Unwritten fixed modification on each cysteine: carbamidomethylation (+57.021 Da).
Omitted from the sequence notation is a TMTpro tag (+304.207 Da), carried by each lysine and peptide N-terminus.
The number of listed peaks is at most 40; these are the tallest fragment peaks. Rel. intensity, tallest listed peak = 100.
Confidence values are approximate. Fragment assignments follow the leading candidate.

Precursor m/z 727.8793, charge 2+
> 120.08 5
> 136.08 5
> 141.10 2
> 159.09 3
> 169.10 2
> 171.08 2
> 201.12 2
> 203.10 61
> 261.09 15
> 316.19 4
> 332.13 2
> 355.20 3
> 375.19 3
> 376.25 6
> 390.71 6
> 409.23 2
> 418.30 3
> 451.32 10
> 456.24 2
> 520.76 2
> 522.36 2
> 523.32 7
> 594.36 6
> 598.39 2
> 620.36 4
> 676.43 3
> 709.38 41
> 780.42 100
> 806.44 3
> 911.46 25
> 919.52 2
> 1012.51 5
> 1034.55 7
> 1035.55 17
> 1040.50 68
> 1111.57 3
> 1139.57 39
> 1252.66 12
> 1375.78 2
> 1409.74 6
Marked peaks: 120.08 is Imm-F; 203.10 is y2; 261.09 is internal-ME; 316.19 is y3; 332.13 is internal-AME; 376.25 is b1; 523.32 is b2; 594.36 is b3; 709.38 is b4; 780.42 is b5; 911.46 is b6; 1012.51 is a7; 1040.50 is b7; 1111.57 is a8; 1139.57 is b8; 1252.66 is b9
Candidate sequences:
1) AFADAMEVIPS	very strong
PTMs: only the fixed ones
Formula: C59[13C]7H104N12[15N]2O20S
Precursor error: -0.5 ppm
Explained intensity: 81%
Backbone bonds with an ion: 9 of 10
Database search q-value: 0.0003
Protein: T-complex protein 1 subunit delta (Cct4, P80315)
Position in protein: 453-463
Termini: one end was not made by the enzyme
Stretches of unproven order: P10-S11

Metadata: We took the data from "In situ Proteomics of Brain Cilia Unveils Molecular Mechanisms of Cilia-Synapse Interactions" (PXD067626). The biological source of the sample is Mus musculus. Conditions of this sample: extract: streptavidin-enriched biotinylated proteins; fraction: fraction 5. Enzyme used for proteolysis: trypsin. Fragmentation used: HCD.